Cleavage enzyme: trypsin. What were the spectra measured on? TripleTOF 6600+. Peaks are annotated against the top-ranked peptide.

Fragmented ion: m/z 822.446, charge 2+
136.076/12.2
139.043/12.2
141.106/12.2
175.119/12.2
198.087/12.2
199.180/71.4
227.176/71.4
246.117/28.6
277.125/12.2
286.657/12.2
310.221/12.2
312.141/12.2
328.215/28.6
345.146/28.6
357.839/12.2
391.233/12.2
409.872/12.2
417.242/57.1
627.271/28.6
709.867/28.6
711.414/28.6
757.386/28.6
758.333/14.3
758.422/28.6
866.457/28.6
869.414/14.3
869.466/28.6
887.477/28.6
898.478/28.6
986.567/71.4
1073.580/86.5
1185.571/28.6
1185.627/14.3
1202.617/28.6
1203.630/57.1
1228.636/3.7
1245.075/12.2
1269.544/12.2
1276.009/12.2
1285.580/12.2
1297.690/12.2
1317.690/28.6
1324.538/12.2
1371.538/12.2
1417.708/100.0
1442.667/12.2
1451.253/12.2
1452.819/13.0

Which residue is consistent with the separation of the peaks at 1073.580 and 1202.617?
Observed 129.037, residue mass 129.043, matched to glutamate (E).

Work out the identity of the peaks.
175.12  y_1
417.24  y_3
887.48  y_7
986.57  y_8
1073.58  y_9
1202.62  y_10
1417.71  y_12
227.18  b_2
869.47  y_7-H2O
757.39  y_13-NH3²⁺
869.41  b_8-NH3
199.18  a_2

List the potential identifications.
LITNESVEEVILER (confident)

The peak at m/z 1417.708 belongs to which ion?
The ion y_12 gives the peak at m/z 1417.708; it corresponds to the last 12 residues (TNESVEEVILER), charge 1+.

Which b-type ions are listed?
b2.

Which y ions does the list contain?
y1, y3, y7, y8, y9, y10 and y12.

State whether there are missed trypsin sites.
Zero missed sites.